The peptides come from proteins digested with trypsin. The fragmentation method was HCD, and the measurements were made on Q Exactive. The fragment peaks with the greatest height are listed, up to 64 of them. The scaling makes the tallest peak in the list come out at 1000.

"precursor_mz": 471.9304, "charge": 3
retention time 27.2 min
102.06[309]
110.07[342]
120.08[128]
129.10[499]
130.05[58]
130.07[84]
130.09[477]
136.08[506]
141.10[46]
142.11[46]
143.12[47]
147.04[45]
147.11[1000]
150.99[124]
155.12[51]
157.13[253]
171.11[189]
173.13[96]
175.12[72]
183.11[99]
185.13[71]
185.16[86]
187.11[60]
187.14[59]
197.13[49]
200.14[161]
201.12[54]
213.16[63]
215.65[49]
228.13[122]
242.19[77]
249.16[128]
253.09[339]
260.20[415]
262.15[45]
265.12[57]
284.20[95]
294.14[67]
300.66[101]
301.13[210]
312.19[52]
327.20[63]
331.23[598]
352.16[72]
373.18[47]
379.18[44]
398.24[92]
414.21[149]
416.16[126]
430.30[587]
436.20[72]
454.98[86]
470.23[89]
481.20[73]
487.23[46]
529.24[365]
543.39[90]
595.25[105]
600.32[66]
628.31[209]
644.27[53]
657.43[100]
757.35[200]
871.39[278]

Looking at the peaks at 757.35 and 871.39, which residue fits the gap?
Difference 114.04, in line with asparagine (N) (residue mass 114.04).

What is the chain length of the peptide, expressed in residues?
Its length is 12 residues.

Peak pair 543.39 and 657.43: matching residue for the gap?
The gap is 114.04, which matches asparagine (N), residue mass 114.04.

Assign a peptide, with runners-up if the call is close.
1. LYHDVENIVAIK | 99%

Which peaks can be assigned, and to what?
* 147.11 = y1
* 331.23 = y3
* 430.30 = y4
* 136.08 = immonium Y
* 129.10 = y1-H2O
* 130.09 = y1-NH3
* 260.20 = y2
* 529.24 = b4
* 110.07 = immonium H
* 253.09 = int. HD
* 102.06 = immonium E
* 871.39 = b7
* 157.13 = int. AI-CO
* 301.13 = int. YH
* 628.31 = b5
* 757.35 = b6
* 171.11 = int. VA
* 200.14 = int. NI-CO
* 414.21 = b3
* 249.16 = a2
* 416.16 = int. YHD
* 228.13 = int. NI
* 657.43 = y6
* 284.20 = int. IVA
* 398.24 = int. NIVA
* 543.39 = y5
* 185.16 = int. IV-CO
* 242.19 = y2-H2O
* 481.20 = int. HDVE
* 352.16 = int. HDV
* 436.20 = b7 2+
* 185.13 = int. AI
* 600.32 = a5
* 213.16 = int. IV
* 327.20 = int. NIV
* 265.12 = b4 2+
* 215.65 = y4 2+
* 143.12 = int. VA-CO
* 379.18 = b6 2+

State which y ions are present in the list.
y1, y2, y3, y4, y5 and y6.

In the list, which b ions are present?
b3, b4, b5, b6 and b7.

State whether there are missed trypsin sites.
The peptide contains none.